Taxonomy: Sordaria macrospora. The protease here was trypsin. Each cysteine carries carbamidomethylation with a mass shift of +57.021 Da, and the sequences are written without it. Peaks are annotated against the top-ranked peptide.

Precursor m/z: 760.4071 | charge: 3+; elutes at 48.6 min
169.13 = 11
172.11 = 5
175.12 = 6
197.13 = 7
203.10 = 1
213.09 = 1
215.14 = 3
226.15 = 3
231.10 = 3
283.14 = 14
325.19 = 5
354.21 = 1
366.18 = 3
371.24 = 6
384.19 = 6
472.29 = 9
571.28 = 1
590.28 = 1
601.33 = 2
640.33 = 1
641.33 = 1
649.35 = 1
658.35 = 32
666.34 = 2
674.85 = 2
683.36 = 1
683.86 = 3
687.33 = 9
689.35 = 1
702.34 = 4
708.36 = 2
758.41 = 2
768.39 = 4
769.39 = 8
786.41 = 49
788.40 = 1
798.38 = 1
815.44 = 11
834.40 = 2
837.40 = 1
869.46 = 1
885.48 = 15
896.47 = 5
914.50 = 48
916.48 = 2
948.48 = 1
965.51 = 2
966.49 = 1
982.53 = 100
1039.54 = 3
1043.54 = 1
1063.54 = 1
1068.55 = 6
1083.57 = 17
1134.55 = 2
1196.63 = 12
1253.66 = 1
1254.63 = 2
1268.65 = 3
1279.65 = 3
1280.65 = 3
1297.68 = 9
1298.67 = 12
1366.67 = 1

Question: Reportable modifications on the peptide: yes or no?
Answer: No reportable modification.

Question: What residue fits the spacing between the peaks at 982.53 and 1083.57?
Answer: Here the gap is 101.04, a match for threonine (T) with its residue mass of 101.05.

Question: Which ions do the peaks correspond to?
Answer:
  169.13 internal-VP-CO
  175.12 y(1)
  197.13 internal-VP
  203.10 internal-ET-CO
  213.09 internal-ET-H2O
  215.14 internal-TL
  226.15 b(2)
  231.10 internal-ET
  283.14 internal-PGQ
  325.19 internal-PVQ
  354.21 y(3)-NH3
  371.24 y(3)
  384.19 internal-PGQT
  472.29 y(4)
  590.28 internal-PYTLD
  601.33 y(5)
  640.33 y(6)-H2O
  641.33 y(6)-NH3
  649.35 b(12)++
  658.35 y(6)
  674.85 y(13)-NH3++
  683.36 y(13)++
  687.33 internal-PPYTLD
  689.35 b(13)-NH3++
  768.39 y(7)-H2O
  769.39 y(7)-NH3
  786.41 y(7)
  815.44 b(7)
  885.48 y(8)
  914.50 b(8)
  965.51 y(9)-NH3
  982.53 y(9)
  1083.57 y(10)
  1196.63 b(11)
  1268.65 y(12)
  1279.65 b(12)-H2O
  1280.65 b(12)-NH3
  1297.68 b(12)

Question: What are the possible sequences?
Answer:
#1 KPPYTLDVPGQTPVQGETPVR | 0.99

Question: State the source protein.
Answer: AMP-dependent synthetase/ligase domain-containing protein (SMACR_01764, A0A8S9A0U6), residues 15 to 35.

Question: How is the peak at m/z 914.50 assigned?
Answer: That peak, m/z 914.50, is b(8): the first 8 residues (KPPYTLDV), charge 1+.

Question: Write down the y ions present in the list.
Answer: y1, y3, y4, y5, y6, y7, y8, y9, y10, y12 and y13.

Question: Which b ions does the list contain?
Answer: b2, b7, b8, b11 and b12.